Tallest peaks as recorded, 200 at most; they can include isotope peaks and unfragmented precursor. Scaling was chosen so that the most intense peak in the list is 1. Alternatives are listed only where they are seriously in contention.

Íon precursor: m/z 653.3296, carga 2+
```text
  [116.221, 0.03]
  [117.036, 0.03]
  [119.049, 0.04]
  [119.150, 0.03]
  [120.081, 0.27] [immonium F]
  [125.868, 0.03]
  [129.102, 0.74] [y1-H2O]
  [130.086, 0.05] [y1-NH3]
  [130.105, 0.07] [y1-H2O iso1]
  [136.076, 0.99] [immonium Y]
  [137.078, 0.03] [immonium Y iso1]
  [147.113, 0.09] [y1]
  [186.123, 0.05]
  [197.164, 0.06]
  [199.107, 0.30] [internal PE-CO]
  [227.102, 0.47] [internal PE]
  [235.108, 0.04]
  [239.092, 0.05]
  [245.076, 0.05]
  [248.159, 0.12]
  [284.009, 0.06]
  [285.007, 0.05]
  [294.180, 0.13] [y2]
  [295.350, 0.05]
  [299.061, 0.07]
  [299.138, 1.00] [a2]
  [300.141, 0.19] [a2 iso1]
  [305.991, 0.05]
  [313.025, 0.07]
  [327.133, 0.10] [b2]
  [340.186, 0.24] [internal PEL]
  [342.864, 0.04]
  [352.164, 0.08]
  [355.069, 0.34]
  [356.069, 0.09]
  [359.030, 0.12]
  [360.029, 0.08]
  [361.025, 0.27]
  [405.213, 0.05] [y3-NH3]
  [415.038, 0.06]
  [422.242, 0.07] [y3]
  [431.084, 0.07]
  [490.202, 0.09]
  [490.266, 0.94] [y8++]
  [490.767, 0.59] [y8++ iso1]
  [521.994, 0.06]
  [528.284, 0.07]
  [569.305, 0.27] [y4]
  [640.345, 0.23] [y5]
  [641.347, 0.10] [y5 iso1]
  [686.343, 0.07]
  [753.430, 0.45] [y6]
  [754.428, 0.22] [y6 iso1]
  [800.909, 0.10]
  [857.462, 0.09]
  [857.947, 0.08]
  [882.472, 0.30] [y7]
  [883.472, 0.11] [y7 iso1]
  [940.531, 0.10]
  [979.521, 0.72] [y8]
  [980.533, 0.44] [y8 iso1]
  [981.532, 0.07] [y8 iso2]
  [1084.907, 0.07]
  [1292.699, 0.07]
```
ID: YYPELAFQFK, 99%
Chemical formula: C66H88N12O16
Calculated monoisotopic mass: 1304.6441 Da
Bond coverage: 8 of 9
Organism: Homo sapiens
Stretches of unproven order: none

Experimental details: The sample material stems from Homo sapiens. Method used for fragmentation: HCD.